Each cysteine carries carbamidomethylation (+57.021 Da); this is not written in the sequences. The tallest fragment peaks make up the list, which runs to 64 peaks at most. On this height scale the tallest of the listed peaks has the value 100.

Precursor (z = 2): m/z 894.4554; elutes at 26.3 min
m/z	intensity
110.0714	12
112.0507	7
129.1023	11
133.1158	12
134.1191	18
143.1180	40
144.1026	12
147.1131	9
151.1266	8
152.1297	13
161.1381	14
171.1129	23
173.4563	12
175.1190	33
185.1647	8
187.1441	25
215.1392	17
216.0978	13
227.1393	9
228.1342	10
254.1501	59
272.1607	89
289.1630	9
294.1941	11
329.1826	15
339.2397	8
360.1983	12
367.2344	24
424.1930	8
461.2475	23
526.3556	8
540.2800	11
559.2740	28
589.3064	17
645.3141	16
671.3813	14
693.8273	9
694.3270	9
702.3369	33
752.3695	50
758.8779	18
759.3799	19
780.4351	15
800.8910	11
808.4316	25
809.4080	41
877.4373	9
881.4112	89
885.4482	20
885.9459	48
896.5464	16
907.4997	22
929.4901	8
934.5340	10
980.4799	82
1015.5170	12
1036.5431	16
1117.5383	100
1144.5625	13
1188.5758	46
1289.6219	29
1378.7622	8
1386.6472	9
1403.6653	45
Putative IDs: {"GITINTAHVEYQTANR": 0.99}
Molecular formula: C76H122N24O26
Matched intensity: 82%
Cleavages seen: 14 of 15
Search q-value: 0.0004
Neutral mass: 1786.896 Da
Fragment assignments: 175.12 [y1 +R] | 289.16 [y2 +N] | 360.20 [y3 +A] | 461.25 [y4 +T] | 589.31 [y5 +Q] | 752.37 [y6 +Y] | 881.41 [y7 +E] | 980.48 [y8 +V] | 1117.54 [y9 +H] | 559.27 [y9^2] | 1188.58 [y10 +A] | 1289.62 [y11 +T] | 645.31 [y11^2] | 1403.67 [y12 +N] | 702.34 [y12^2] | 758.88 [y13^2 +I] | 809.41 [y14^2 +T] | 171.11 [b2 +GI] | 272.16 [b3 +T] | 808.43 [b8] | 907.50 [b9 +V] | 1036.54 [b10 +E] | 1386.65 [y12-17] | 693.83 [y12-17^2] | 800.89 [y14-17^2] | 254.15 [b3-18] | 367.23 [b4-18] | 143.12 [a2] | 780.44 [a8] | 885.45 [precursor-18^2] | 885.95 [precursor-17^2] | 187.14 [internal-IT-28] | 215.14 [internal-IT] | 216.10 [internal-NT] | 228.13 [internal-IN] | 329.18 [internal-TIN] | 424.19 [internal-NTAH] | 110.07 [immonium H] | 694.33 [y12-17^2 M+1] | 759.38 [y13^2 M+1]

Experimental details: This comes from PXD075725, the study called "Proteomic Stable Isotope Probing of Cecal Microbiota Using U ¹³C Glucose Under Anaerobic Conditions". Sample conditions: organism: mouse cecal microbiota; treatment: 100% U-13C glucose labelling; medium: deoxygenated M9 medium with 0.3 g/L sodium thioglycolate; setting: anaerobic incubation. The peptides result from digestion with trypsin. Instrument used: Orbitrap Fusion Lumos. Fragmentation used: HCD.